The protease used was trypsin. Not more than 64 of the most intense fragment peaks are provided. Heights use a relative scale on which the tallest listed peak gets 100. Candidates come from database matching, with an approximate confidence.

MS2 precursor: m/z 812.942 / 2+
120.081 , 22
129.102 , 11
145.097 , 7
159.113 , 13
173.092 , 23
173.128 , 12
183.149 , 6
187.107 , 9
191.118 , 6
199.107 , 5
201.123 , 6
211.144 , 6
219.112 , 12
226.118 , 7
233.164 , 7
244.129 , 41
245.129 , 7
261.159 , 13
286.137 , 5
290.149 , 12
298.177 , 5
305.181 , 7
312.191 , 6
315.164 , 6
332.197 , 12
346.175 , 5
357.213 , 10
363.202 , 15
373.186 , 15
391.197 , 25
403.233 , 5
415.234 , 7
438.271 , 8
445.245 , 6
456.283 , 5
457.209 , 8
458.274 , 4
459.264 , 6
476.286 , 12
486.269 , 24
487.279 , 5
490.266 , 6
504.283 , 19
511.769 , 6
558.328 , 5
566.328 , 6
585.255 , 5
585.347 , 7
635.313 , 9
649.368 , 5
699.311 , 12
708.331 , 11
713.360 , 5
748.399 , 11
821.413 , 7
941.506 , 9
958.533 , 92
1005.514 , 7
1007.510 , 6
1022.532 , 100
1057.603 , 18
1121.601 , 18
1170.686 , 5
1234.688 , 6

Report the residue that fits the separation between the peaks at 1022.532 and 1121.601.
Difference 99.069, in line with valine (V) (residue mass 99.068).

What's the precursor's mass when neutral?
The m/z less the proton mass (1.00728), all multiplied by 2, is 1623.869 Da.

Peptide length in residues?
Residues: 14.

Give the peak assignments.
457.21 [y3 +M[Oxidation]YK]; 699.31 [y5 +NQ]; 1022.53 [y8 +PIL]; 511.77 [y8++]; 1121.60 [y9 +V]; 1234.69 [y10 +L]; 173.09 [b2 +TA]; 244.13 [b3 +A]; 391.20 [b4 +F]; 504.28 [b5 +L]; 129.10 [y1-H2O]; 635.31 [y5-CH4SO]; 748.40 [y6-CH4SO]; 958.53 [y8-CH4SO]; 1005.51 [y8-NH3]; 1057.60 [y9-CH4SO]; 1170.69 [y10-CH4SO]; 226.12 [b3-H2O]; 373.19 [b4-H2O]; 486.27 [b5-H2O]; 145.10 [a2]; 363.20 [a4]; 476.29 [a5]; 183.15 [int PI-CO]; 191.12 [int AF-CO]; 211.14 [int PI]; 219.11 [int AF]; 233.16 [int FL-CO]; 261.16 [int FL]; 290.15 [int AAF]; 332.20 [int AFL]; 403.23 [int AAFL]; 438.27 [int PILN]; 566.33 [int PILNQ]; 713.36 [int PILNQM[Oxidation]]; 120.08 [imm F]

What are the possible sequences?
1. TAAFLVPILNQM[Oxidation]YK: 0.99

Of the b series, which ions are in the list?
b2, b3, b4 and b5.

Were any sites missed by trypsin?
No site was missed.

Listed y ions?
y3, y5, y8, y9 and y10.